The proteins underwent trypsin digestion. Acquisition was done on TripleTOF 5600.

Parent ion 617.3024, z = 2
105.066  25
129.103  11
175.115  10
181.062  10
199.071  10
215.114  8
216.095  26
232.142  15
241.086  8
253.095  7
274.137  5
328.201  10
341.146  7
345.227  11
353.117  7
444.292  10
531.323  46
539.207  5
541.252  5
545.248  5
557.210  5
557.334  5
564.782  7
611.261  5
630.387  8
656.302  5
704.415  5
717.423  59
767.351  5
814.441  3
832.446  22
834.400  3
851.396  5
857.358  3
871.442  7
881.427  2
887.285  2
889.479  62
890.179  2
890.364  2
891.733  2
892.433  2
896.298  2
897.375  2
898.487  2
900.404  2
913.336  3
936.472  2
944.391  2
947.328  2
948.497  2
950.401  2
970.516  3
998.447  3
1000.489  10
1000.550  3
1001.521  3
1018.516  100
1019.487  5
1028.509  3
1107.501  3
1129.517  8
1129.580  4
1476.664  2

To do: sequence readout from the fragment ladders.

The precursor appears at m/z 617.3024 with charge 2+; its neutral mass is 1232.590 Da.

y ions: C-terminus first, starting mass water plus a proton (19.018):
y2 232.142: +213.124 = a gap that could be G + R, or N + V
y3 345.227: +113.085 = L/I
y4 444.292: +99.065 = V
y5 531.323: +87.031 = S
y6 630.387: +99.064 = V
y7 717.423: +87.036 = S
y8 832.446: +115.023 = D
y9 889.479: +57.033 = G
y10 1018.516: +129.037 = E
Interval from the last y ion to the full peptide (MH+): 215.08 = a gap that could be N + T, or Q + S

From these steps alone: <215.08>EGDSVSVL<213.124>. L is written for L/I.

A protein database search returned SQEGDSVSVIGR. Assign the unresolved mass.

Gap 215.08 -> SQ (215.091)
Gap 213.124 -> GR (213.123)
Total: 1232.600 Da calculated, 1232.590 Da from the precursor.

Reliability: 0.90
Peaks accounted for: 199.071 [b2-NH3], 215.114 [y2-NH3], 216.095 [b2], 232.142 [y2], 274.137 [internal SVS], 328.201 [y3-NH3], 345.227 [y3], 444.292 [y4], 531.323 [y5], 564.782 [y11-H2O++], 630.387 [y6], 717.423 [y7], 814.441 [y8-H2O], 832.446 [y8], 889.479 [y9], 1000.489 [y10-H2O], 1018.516 [y10]